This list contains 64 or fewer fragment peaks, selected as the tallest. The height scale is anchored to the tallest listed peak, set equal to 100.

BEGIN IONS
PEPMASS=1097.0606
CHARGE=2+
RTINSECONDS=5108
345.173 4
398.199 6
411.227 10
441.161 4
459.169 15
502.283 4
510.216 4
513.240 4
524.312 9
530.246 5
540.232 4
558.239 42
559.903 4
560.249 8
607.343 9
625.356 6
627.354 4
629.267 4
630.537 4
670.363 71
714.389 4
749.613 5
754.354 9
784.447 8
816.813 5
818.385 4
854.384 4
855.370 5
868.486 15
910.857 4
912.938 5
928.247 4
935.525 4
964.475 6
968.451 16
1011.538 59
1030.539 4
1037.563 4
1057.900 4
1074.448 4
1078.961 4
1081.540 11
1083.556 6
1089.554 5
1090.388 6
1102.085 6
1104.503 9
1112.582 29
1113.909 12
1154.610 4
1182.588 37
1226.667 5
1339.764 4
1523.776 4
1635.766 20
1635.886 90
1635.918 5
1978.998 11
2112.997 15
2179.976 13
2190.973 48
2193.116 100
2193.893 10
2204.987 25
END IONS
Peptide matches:
- [-17.0265]-QLEERSELLTEHDNQKLK [0.60]
- another sequence or form [0.40]
Observed mass: 2192.107 Da
Interpreted peaks:
855.370 b7+
968.451 b8+
1011.538 y8+
1081.540 b9+
1112.582 y9+
1182.588 b10+

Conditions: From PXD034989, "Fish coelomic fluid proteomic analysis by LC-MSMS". Proteins were digested with trypsin. The mass spectrometer was timsTOF Pro.